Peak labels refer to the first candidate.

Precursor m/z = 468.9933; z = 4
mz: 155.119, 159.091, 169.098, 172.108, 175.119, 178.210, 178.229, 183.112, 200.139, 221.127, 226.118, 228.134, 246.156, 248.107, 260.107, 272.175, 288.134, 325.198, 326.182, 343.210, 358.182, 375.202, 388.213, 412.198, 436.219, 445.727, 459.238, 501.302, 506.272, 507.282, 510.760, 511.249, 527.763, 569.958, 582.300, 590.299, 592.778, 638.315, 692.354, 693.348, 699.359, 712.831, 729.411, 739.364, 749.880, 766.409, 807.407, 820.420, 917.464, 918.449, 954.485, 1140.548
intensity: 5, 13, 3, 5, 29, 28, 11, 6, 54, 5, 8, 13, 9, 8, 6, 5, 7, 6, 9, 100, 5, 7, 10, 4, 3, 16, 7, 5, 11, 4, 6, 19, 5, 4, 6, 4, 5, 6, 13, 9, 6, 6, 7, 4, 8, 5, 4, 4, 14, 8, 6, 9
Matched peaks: y1 at 175.119, y2 at 246.156, y3 at 343.210, y3++ at 172.108, y4 at 506.272, y5 at 692.354, y6 at 820.420, y7 at 917.464, y7++ at 459.238, y8++ at 527.763, y10++ at 699.359, y11++ at 749.880, b2 at 228.134, b3 at 375.202, y3-H2O at 325.198, y3-NH3 at 326.182, b9-H2O++ at 582.300, a2 at 200.139, internal-PA at 169.098, internal-PQ at 226.118, internal-PQW at 412.198, Imm-W at 159.091
Candidates: {"NLFTK(gg)THPQWYPAR": "very high"}
PTMs: a diglycine remnant of ubiquitin on K5; Theoretical neutral mass: 1871.9431 Da; Mass error: +0.5 ppm; Intensity explained: 60%; Bonds covered: 11 of 13; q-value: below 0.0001; Protein: Very-long-chain enoyl-CoA reductase (TECR, Q9NZ01); Order not fixed by the main ion series: N1-L2, K5-T6

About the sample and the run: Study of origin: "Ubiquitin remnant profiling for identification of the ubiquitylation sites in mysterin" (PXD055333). This one is from Homo sapiens. Recorded for this sample: strain: HEK293T; material: cells; genotype: mysterin wild type overexpression; extract: K-ε-GG ubiquitin remnant peptide enrichment. Peptides were produced with trypsin as the protease. Run on Orbitrap Fusion Lumos, fragmented with HCD.